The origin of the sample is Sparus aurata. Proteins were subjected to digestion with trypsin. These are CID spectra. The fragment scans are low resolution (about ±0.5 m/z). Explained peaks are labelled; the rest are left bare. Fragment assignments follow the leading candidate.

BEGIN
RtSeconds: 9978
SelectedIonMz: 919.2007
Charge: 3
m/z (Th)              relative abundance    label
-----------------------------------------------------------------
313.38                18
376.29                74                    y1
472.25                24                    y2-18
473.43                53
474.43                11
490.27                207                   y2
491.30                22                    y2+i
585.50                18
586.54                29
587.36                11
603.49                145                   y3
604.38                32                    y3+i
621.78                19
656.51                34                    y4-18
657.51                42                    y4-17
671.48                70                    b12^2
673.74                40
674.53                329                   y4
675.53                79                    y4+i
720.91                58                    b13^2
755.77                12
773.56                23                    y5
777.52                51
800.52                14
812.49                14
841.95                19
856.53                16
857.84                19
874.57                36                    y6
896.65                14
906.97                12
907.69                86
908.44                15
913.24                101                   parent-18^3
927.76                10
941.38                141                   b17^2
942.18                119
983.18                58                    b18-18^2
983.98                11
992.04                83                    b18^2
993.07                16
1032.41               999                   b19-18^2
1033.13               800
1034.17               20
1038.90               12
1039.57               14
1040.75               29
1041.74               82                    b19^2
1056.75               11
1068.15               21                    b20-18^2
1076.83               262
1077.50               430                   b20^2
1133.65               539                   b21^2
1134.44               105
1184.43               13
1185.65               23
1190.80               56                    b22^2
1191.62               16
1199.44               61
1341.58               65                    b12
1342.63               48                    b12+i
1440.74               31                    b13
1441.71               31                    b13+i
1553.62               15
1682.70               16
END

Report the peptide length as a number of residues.
It has 23 residues.

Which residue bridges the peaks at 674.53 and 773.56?
Subtraction gives 99.03, which matches the residue mass of valine (V) (99.07).

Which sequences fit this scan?
[TMT6plex]-TVGVTIDQAAGVVLEQATVALNK[TMT6plex] - 99%

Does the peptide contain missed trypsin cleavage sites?
Zero missed sites.

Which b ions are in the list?
b12, b13, b17, b18, b19, b20, b21 and b22.

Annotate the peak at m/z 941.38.
m/z 941.38 is labelled b17^2, which refers to the first 17 residues (TVGVTIDQAAGVVLEQA), charge 2+.

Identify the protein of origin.
Atlastin 3 (ATL3, A0A671UIP9), residues 476 to 498.